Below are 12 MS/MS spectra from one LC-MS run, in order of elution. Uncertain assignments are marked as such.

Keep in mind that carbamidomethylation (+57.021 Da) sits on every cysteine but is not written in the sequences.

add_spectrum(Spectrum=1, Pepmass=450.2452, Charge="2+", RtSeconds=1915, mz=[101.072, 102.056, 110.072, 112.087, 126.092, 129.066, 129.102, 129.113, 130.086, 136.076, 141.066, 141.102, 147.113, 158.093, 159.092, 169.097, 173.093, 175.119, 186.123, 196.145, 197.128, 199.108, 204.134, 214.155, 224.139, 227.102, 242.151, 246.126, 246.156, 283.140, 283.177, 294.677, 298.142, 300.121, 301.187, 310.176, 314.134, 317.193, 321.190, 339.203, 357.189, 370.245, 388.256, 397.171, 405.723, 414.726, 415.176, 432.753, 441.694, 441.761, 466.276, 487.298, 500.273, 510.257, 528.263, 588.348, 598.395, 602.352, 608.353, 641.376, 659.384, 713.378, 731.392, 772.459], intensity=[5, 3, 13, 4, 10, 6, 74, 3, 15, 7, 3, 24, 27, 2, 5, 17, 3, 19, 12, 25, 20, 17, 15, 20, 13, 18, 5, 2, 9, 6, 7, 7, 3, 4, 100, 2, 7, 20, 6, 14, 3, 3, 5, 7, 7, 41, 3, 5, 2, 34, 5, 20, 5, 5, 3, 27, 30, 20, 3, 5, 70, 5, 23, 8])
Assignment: none found

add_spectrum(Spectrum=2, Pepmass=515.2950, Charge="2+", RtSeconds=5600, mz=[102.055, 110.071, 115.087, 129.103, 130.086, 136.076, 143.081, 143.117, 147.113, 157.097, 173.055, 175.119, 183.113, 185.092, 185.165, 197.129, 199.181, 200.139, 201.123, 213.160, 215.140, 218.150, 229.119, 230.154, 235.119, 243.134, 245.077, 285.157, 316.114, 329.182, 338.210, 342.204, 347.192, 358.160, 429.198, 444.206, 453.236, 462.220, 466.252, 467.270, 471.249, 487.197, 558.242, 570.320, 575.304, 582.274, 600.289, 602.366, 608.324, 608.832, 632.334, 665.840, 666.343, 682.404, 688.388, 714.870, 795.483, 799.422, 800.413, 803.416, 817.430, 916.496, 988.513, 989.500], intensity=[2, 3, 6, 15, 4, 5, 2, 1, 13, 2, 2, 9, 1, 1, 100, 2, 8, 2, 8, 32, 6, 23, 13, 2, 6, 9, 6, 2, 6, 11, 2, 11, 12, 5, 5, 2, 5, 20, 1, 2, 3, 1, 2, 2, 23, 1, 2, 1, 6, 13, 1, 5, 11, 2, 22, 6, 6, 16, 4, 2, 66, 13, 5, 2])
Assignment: none found

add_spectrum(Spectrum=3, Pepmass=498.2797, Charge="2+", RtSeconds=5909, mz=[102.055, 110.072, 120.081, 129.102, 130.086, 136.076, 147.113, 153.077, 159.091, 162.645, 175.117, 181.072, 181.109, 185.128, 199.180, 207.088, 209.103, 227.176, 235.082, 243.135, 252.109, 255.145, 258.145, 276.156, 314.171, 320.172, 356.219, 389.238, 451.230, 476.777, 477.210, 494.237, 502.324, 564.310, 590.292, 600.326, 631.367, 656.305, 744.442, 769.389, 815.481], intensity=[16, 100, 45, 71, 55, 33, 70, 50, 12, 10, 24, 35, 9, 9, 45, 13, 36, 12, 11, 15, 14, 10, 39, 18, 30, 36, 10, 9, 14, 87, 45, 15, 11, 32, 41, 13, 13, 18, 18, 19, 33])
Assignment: [+43.0058]-HALELLEK
Confidence: 90%
Fragment assignments: {"y1 +K": 147.113, "y2 +E": 276.156, "y3 +L": 389.238, "y4 +L": 502.324, "y5 +E": 631.367, "y6 +L": 744.442, "y7 +A": 815.481, "b1 +[+43.0058]-H": 181.072, "b2 +A": 252.109, "b4 +LE": 494.237, "y1-H2O": 129.102, "y1-NH3": 130.086, "y2-H2O": 258.145, "a1": 153.077, "internal-AL": 185.128, "internal-LL-CO": 199.180, "internal-LL": 227.176, "internal-LE": 243.135, "internal-ALE": 314.171, "internal-LEL": 356.219, "Imm-E": 102.055, "Imm-H": 110.072}

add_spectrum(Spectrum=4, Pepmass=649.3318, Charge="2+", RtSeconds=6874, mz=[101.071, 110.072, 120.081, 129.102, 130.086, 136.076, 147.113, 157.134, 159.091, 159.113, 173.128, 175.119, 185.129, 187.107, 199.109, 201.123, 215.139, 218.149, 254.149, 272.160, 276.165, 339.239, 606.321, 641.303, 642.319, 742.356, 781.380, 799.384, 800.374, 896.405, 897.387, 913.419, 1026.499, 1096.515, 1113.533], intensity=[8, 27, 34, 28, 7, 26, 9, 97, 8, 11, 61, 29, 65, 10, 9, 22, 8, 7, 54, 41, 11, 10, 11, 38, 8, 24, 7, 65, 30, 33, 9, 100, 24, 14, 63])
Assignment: ALSLNGTSFM[+15.9949]AR[+14.0157]
Confidence: 35%
Fragment assignments: {"y5": 641.303, "y6 +T": 742.356, "y7 +G": 799.384, "y8 +N": 913.419, "y9 +L": 1026.499, "y10 +S": 1113.533, "b2 +AL": 185.129, "b3 +S": 272.160, "y8-NH3": 896.405, "y10-NH3": 1096.515, "b3-H2O": 254.149, "a2": 157.134, "internal-LS-CO": 173.128, "internal-LS": 201.123, "Imm-F": 120.081}

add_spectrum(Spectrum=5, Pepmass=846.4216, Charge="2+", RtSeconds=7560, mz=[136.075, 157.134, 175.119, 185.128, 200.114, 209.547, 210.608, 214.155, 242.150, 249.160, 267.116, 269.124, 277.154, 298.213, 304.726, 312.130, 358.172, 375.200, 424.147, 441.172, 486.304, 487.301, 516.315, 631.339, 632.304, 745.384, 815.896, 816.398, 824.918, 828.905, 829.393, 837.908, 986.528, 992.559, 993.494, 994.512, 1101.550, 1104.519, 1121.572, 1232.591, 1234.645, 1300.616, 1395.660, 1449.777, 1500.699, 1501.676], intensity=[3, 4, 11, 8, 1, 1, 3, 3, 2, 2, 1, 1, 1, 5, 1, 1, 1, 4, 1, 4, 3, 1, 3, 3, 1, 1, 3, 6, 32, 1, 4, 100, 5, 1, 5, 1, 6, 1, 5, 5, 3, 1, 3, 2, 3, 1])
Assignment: [+43.0058]-REELQFTLQEAER
Confidence: 90%
Fragment assignments: {"y1 +R": 175.119, "y3 +AE": 375.200, "y5 +QE": 632.304, "y6 +L": 745.384, "y8 +FT": 993.494, "y9 +Q": 1121.572, "y10 +L": 1234.645, "b1 +[+43.0058]-R": 200.114, "y3-NH3": 358.172, "y9-NH3": 1104.519, "b2-NH3": 312.130, "b3-NH3": 441.172, "b6-NH3": 829.393, "b10-NH3": 1300.616, "b12-NH3": 1500.699, "p-NH3(2+)": 837.908, "internal-LQ-CO": 214.155, "internal-LQ": 242.150}

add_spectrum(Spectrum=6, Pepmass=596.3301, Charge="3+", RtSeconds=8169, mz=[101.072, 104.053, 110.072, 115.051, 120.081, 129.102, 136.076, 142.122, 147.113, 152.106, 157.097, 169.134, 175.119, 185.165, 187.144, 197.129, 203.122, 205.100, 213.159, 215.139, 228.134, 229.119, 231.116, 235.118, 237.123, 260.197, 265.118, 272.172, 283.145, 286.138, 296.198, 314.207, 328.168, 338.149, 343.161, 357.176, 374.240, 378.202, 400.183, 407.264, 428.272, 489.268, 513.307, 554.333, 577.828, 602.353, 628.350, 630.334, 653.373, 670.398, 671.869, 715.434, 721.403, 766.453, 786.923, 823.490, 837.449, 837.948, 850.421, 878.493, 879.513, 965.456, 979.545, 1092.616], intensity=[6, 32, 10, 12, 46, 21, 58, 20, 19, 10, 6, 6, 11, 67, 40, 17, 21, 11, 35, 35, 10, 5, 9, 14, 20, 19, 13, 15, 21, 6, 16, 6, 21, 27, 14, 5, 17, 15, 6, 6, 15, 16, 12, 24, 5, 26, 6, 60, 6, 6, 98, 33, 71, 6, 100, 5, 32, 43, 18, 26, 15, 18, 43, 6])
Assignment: LTMVSTEE[+14.0157]IVLERPR
Confidence: 70%
Runners-up: LTMVSTE[+14.0157]EIVLERPR, 5%; LTMVSTEEIVLE[+14.0157]RPR, 5%
The fragments leave the site open.
Fragment assignments for the first candidate: {"y1 +R": 175.119, "y2 +P": 272.172, "y3 +R": 428.272, "y5 +LE": 670.398, "y8(2+) +E[+14.0157]IV": 513.307, "y9(2+) +E": 577.828, "y10(2+) +T": 628.350, "y11(2+) +S": 671.869, "y12(2+) +V": 721.403, "y13(2+) +M": 786.923, "y14(2+) +T": 837.449, "b2 +LT": 215.139, "y5-NH3": 653.373, "b2-H2O": 197.129, "b3-H2O": 328.168, "a2": 187.144, "Imm-M": 104.053, "y14(2+) iso1": 837.948}

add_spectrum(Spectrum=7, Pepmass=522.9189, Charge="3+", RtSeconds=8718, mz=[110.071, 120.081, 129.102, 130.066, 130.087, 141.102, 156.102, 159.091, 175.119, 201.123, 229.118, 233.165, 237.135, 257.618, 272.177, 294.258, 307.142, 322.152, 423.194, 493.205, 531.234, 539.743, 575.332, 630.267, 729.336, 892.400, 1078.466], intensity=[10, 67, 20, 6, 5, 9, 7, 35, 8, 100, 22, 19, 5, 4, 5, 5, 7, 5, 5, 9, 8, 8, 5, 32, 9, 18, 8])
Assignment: not identified

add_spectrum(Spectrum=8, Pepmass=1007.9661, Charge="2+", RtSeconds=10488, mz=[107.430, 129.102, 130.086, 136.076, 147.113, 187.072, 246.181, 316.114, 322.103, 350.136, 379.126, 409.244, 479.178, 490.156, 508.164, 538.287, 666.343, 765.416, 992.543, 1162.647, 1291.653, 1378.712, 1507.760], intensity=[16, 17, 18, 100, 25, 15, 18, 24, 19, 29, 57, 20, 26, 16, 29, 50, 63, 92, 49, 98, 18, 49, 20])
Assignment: [+43.0058]-DYGEESEGLNIVQEYVK
Confidence: 75%
Fragment assignments: {"y1 +K": 147.113, "y2 +V": 246.181, "y3 +Y": 409.244, "y4 +E": 538.287, "y5 +Q": 666.343, "y6 +V": 765.416, "y8 +NI": 992.543, "y10 +GL": 1162.647, "y12 +SE": 1378.712, "y13 +E": 1507.760, "b2 +[+43.0058]-DY": 322.103, "b3 +G": 379.126, "b4 +E": 508.164, "y1-H2O": 129.102, "y1-NH3": 130.086, "b4-H2O": 490.156, "internal-GE": 187.072, "internal-GEE": 316.114, "internal-YGE": 350.136, "internal-YGEE": 479.178, "Imm-Y": 136.076}

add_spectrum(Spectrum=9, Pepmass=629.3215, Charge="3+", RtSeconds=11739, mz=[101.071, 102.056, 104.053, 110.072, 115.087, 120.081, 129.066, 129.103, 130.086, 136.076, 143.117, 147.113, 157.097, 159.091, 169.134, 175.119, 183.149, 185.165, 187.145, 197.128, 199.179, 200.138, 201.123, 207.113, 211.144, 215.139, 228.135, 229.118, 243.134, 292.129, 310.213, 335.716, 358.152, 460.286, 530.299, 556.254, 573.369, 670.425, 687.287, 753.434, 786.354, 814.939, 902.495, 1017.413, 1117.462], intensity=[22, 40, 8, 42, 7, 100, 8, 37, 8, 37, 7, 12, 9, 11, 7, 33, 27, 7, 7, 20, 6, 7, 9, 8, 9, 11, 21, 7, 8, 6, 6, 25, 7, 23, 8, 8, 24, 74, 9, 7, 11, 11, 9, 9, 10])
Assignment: [+43.0058]-FLDHMVSDEVPLVVSR
Confidence: 75%
Fragment assignments: {"y1 +R": 175.119, "y4 +VVS": 460.286, "y5 +L": 573.369, "y6 +P": 670.425, "y6(2+)": 335.716, "b4": 556.254, "b5 +M": 687.287, "b6 +V": 786.354, "b9 +SDE": 1117.462, "internal-VP-CO": 169.134, "internal-PL-CO": 183.149, "internal-VP": 197.128, "internal-LD-CO": 201.123, "internal-PL": 211.144, "internal-LD": 229.118, "internal-VPL": 310.213, "Imm-E": 102.056, "Imm-M": 104.053, "Imm-H": 110.072, "Imm-F": 120.081}

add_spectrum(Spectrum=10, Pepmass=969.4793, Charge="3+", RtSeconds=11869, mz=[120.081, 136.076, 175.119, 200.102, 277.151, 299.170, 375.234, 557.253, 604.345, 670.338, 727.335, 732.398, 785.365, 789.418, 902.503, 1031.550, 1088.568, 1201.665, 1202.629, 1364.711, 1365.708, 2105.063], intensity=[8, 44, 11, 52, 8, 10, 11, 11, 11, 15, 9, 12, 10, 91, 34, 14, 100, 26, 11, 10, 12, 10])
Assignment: AQVEEIEIDEESLAFLGEIGQQTSLR with an M+2 precursor
Confidence: 90%
Fragment assignments: {"y1 +R": 175.119, "y3 +SL": 375.234, "y5 +QT": 604.345, "y6 +Q": 732.398, "y7 +G": 789.418, "y8 +I": 902.503, "y9 +E": 1031.550, "y10 +G": 1088.568, "y11 +L": 1201.665, "b2 +AQ": 200.102, "b3 +V": 299.170, "b5 +EE": 557.253, "b6 +I": 670.338, "Imm-F": 120.081}

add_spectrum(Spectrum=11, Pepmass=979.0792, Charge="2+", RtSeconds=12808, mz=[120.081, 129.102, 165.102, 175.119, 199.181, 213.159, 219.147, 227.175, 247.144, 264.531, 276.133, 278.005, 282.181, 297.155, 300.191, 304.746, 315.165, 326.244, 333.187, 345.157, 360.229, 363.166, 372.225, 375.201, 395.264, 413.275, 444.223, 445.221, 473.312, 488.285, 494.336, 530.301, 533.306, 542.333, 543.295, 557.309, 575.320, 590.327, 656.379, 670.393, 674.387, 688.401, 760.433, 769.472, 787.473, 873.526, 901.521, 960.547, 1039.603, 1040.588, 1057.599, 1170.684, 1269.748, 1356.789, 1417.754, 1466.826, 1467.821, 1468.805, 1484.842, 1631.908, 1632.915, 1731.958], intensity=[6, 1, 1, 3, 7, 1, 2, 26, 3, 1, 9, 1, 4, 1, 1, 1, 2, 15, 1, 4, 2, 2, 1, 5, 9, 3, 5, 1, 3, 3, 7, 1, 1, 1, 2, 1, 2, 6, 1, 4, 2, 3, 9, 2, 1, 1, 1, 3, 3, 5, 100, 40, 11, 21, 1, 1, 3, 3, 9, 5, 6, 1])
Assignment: not identified

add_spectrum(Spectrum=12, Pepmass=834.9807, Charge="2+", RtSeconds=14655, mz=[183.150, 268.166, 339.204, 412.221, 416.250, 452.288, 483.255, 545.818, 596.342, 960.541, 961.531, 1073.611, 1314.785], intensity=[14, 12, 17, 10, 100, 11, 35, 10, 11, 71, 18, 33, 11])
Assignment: [+43.0058]-TPIGALLGSLSSLPATK
Confidence: 40%
Fragment assignments: {"y4": 416.250, "y10": 960.541, "y11 +L": 1073.611, "y14 +GAL": 1314.785, "b4": 412.221, "b5 +A": 483.255, "b6 +L": 596.342, "internal-PIG": 268.166, "internal-PIGA": 339.204, "internal-PIGAL": 452.288}

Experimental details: Digestion: trypsin. Tandem mass spectra were obtained on Q Exactive.